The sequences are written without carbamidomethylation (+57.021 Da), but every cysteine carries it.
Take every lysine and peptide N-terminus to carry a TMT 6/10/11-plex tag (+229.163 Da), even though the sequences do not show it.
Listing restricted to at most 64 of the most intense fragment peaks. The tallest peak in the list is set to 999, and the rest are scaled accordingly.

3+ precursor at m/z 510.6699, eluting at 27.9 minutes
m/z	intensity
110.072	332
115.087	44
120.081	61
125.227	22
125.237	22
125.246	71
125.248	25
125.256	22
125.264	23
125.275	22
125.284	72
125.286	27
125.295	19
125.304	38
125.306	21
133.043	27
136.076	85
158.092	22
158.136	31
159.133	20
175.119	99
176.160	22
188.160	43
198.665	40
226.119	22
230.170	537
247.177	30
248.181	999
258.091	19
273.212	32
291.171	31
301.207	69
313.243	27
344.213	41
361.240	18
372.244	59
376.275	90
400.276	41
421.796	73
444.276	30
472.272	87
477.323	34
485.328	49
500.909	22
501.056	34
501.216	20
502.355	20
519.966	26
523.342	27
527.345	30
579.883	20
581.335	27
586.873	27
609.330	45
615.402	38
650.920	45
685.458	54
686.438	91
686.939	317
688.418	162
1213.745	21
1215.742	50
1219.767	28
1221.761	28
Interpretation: AALKPNTK (highly likely)
Modified residues: only the fixed ones | Elemental formula: C61[13C]12H127N14[15N]3O17 | Backbone bonds with an ion: 6 of 7 | Protein match: Cystathionine gamma-lyase (CTH, A0A8C5CJY6) | Species: Gadus morhua | Order not shown by the fragments: P5-N6
Ion assignments:
110.072	332	?
115.087	44	?
120.081	61	?
125.227	22	?
125.237	22	?
125.246	71	?
125.248	25	?
125.256	22	?
125.264	23	?
125.275	22	?
125.284	72	?
125.286	27	?
125.295	19	?
125.304	38	?
125.306	21	?
133.043	27	?
136.076	85	?
158.092	22	?
158.136	31	?
159.133	20	?
175.119	99	?
176.160	22	?
188.160	43	?
198.665	40	?
226.119	22	?
230.170	537	cleaved tag
247.177	30	?
248.181	999	?
258.091	19	?
273.212	32	a1
291.171	31	?
301.207	69	b1
313.243	27	?
344.213	41	?
361.240	18	?
372.244	59	b2
376.275	90	y1
400.276	41	?
421.796	73	b4++
444.276	30	?
472.272	87	?
477.323	34	y2
485.328	49	b3
500.909	22	?
501.056	34	?
501.216	20	?
502.355	20	?
519.966	26	?
523.342	27	y5++
527.345	30	b6++
579.883	20	y6++
581.335	27	?
586.873	27	?
609.330	45	?
615.402	38	y7++
650.920	45	?
685.458	54	?
686.438	91	?
686.939	317	?
688.418	162	y4
1213.745	21	?
1215.742	50	?
1219.767	28	?
1221.761	28	?

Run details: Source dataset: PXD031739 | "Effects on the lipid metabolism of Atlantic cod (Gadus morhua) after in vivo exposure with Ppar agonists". Species sampled: Gadus morhua. Conditions of this sample: material: liver. Protease used: trypsin. Fragmentation: HCD; instrument: Q Exactive.